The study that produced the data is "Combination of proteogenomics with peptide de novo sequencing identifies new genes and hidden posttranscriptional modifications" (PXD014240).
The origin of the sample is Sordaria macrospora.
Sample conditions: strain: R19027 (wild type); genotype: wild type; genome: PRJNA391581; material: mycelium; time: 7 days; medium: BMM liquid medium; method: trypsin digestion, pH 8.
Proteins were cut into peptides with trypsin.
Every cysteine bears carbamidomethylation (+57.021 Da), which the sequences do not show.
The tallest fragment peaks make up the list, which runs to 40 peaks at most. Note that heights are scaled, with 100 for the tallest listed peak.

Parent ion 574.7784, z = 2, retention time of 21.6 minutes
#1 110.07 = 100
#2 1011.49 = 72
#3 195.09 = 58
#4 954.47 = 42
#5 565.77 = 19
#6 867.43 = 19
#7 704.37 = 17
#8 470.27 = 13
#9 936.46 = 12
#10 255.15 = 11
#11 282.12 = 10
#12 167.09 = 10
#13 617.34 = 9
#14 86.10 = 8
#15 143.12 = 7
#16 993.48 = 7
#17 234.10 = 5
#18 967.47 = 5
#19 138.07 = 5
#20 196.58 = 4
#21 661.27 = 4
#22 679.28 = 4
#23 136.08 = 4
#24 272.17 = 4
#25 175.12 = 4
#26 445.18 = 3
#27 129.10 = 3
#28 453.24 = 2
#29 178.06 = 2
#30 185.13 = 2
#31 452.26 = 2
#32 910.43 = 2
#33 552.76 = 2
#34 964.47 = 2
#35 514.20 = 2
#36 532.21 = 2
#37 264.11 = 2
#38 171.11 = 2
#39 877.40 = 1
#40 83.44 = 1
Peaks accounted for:
175.12 y1
272.17 y2
470.27 y4
617.34 y5
704.37 y6
867.43 y7
954.47 y8
1011.49 y9
195.09 b2
282.12 b3
445.18 b4
532.21 b5
679.28 b6
255.15 y2-NH3
452.26 y4-H2O
453.24 y4-NH3
936.46 y8-H2O
993.48 y9-H2O
264.11 b3-H2O
514.20 b5-H2O
661.27 b6-H2O
167.09 a2
565.77 parent-H2O^2+
110.07 imm(H)
136.08 imm(Y)
Candidate peptides: {"HGSYSFPTPR": "99%"}
Molecular formula: C52H73N15O15; Theoretical neutral mass: 1147.5411 Da; Error: +1.0 ppm; Share of listed intensity explained: 89%; Bond coverage: 8 of 9; From protein: Helicase-like protein (SMACR_05247, A0A8S8ZWK9); Position in protein: 818-827; Neutral mass: 1147.542 Da; Residues whose order the peaks leave open: P7-T8